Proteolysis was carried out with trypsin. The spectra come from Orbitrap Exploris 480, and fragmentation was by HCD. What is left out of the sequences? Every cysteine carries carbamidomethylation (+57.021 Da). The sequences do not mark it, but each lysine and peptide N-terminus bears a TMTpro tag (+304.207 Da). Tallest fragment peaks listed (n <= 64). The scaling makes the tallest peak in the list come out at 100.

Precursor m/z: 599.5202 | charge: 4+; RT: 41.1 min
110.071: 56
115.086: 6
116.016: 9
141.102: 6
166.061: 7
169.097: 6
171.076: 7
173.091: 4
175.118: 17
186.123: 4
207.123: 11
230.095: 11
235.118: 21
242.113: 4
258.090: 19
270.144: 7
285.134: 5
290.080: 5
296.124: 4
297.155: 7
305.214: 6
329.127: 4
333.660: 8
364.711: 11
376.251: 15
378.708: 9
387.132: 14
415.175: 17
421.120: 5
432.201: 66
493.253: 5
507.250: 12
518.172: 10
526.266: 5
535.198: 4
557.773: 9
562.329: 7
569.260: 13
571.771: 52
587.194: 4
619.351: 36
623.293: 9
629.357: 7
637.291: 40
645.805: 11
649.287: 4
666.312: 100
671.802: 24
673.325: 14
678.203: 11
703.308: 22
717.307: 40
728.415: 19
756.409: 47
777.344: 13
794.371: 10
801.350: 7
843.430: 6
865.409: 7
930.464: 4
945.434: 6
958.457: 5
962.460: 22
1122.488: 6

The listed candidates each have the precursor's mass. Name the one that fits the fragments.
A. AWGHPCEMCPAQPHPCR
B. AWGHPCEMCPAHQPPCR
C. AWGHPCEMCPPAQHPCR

Choose A, AWGHPCEMCPAQPHPCR. Matching the b and y ions to the spectrum gives 20 for A, 16 for B and 16 for C.

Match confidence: almost certain, 99%
Ion assignments: immonium H 110.071, PA-CO internal 141.102, PA internal 169.097, y1 175.118, HP-CO internal 207.123, PC-CO internal 230.095, HP internal 235.118, PC internal 258.090, y4(2+) 285.134, CE internal 290.080, PAQ internal 297.155, cleaved tag 305.214, CPA internal 329.127, y5(2+) 333.660, b1 376.251, b4(2+) 378.708, PCE internal 387.132, y3-NH3 415.175, CEM internal 421.120, y3 432.201, b6(2+) 507.250, PCEM internal 518.172, b2 562.329, y4 569.260, b7(2+) 571.771, b3 619.351, b8(2+) 637.291, y5-NH3 649.287, y5 666.312, PCEMC internal 678.203, b9(2+) 717.307, a4 728.415, b4 756.409, y6-NH3 777.344, y6 794.371, b11(2+) 801.350, y7 865.409, y8-NH3 945.434, y8 962.460, y9 1122.488